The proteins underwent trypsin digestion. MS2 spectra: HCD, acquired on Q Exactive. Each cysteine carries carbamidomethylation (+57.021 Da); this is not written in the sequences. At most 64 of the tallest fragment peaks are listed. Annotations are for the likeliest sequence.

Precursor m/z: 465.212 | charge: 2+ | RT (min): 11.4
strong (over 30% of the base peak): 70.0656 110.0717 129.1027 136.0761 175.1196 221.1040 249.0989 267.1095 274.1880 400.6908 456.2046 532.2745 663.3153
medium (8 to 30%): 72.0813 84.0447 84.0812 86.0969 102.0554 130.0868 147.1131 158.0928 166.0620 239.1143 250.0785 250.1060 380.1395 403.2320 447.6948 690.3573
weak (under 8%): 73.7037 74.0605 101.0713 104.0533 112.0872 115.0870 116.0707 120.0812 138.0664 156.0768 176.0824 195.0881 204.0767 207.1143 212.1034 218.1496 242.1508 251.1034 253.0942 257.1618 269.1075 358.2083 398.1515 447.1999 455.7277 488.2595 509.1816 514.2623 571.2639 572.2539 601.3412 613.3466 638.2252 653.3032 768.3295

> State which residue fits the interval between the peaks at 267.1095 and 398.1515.
A gap of 131.0420 fits methionine (M), residue mass 131.0405.

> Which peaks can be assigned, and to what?
y1 at 175.1196 | y2 at 274.1880 | y3 at 403.2320 | y4 at 532.2745 | y5 at 663.3153 | y6²⁺ at 400.6908 | b2 at 267.1095 | b3 at 398.1515 | y1-NH3 at 158.0928 | y2-NH3 at 257.1618 | y4-H2O at 514.2623 | b2-H2O at 249.0989 | b3-H2O at 380.1395 | b4-H2O at 509.1816 | b5-H2O at 638.2252 | a1 at 102.0554 | a2 at 239.1143 | p-H2O²⁺ at 456.2046 | HM internal at 269.1075 | V immonium at 72.0813 | E-H2O immonium at 84.0447 | M immonium at 104.0533 | H immonium at 110.0717 | R-NH3 immonium at 112.0872

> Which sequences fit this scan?
EHMEEVR, high

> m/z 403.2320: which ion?
m/z 403.2320 represents y3, namely the last 3 residues (EVR), charge 1+.

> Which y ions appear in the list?
y1, y2, y3, y4, y5 and y6.

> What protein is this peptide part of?
Apolipoprotein E (Apoe, P08226), residues 244 to 250.

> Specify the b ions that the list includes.
b2 and b3.